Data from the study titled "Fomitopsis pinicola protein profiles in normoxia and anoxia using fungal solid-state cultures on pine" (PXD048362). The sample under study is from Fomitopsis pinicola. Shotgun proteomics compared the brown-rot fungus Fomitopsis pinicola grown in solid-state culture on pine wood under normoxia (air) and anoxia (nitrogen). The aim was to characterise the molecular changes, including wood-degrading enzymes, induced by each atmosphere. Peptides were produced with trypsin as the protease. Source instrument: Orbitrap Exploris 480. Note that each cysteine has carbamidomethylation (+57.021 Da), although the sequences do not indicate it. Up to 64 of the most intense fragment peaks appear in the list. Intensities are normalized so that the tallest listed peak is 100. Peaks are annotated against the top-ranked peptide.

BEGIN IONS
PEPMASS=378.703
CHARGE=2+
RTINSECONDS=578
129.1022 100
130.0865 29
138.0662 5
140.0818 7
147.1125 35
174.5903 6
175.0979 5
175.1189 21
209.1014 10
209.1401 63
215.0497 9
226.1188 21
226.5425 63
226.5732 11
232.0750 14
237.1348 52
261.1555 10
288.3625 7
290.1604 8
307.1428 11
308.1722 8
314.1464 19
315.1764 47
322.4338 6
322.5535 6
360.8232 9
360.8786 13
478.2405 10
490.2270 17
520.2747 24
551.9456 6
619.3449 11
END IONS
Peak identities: 147.11 [y1] | 261.16 [y2] | 520.27 [y5] | 619.34 [y6] | 237.13 [b2] | 308.17 [b3] | 129.10 [y1-H2O] | 130.09 [y1-NH3] | 290.16 [b3-H2O] | 478.24 [b5-H2O] | 209.14 [a2]
Plausible peptides:
1. HVASTNK, probability 99%
Mods: none; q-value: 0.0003; Stretches of unproven order: S4-T5